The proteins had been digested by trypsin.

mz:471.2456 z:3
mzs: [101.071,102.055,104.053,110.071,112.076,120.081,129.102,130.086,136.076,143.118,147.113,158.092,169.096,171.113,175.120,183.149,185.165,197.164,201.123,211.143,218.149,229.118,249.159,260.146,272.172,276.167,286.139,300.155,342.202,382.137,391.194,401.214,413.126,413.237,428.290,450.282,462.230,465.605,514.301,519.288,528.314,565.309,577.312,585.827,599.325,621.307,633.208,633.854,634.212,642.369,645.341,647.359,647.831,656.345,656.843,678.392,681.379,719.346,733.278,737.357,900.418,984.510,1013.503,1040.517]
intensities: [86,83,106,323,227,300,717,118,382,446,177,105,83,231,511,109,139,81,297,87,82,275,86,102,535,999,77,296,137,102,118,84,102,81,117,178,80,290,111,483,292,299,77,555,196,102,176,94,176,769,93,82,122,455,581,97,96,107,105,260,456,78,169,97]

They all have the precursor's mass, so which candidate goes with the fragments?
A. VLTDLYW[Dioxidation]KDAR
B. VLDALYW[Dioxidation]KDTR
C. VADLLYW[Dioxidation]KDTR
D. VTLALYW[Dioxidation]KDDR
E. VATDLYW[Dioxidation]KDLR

Pick C, VADLLYW[Dioxidation]KDTR.

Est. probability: 0.90
Peak assignments: 136.076 (Imm-Y), 143.118 (a_2), 158.092 (y_1-NH3), 171.113 (b_2), 175.120 (y_1), 260.146 (y_4++), 276.167 (y_2), 286.139 (b_3), 300.155 (internal-ADL), 342.202 (internal-DLL), 391.194 (y_3), 413.237 (internal-ADLL), 519.288 (y_4), 621.307 (y_9++), 647.831 (y_10-H2O++), 719.346 (y_5-H2O), 737.357 (y_5), 900.418 (y_6), 1013.503 (y_7)